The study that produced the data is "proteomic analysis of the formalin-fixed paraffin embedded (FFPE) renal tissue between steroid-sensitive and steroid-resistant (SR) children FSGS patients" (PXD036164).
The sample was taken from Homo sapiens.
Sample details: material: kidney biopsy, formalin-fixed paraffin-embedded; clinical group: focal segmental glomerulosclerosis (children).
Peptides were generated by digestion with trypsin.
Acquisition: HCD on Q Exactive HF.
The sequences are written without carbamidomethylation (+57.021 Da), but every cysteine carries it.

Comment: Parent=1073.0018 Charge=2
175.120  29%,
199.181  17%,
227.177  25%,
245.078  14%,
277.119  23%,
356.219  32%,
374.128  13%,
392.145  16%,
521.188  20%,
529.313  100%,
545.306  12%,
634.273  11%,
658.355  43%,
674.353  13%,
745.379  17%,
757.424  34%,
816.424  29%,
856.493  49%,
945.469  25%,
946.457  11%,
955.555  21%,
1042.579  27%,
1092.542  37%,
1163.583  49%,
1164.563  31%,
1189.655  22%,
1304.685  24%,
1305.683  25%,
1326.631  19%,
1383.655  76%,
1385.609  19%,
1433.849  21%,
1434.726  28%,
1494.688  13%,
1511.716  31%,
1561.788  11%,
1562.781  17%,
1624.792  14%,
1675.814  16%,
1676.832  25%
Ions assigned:
175.120 y1
245.078 b2
277.119 FE internal
374.128 b3-H2O
392.145 b3
521.188 b4
545.306 y4
634.273 b5
674.353 y5
745.379 y6
816.424 y7
945.469 y8
1092.542 y9
1163.583 y10
1326.631 y11
1383.655 y12
1494.688 y13-NH3
1511.716 y13
1624.792 y14
Likeliest peptide: EDFELQGYAFEAAEEQLR
Estimated probability: 0.99
Next best: none close
Mods: none; Formula: C95H137N23O34; Theoretical neutral mass: 2143.9698 Da; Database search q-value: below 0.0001; Protein match: Beta-ureidopropionase (UPB1, Q9UBR1); Protein's organism: Homo sapiens; Observed mass: 2143.989 Da; Residues the ladder does not order: E1-D2, E15-L17
Apparently also in the isolation window: ILELNQEDFSVVVEPGVTR, 2+, precursor 1072.58. Ions: b2 227.177, b3 356.219, y5 529.313, y6 658.355, y7 757.424, y8 856.493, y9 955.555, y11 1189.655, y12 1304.685, y14 1561.788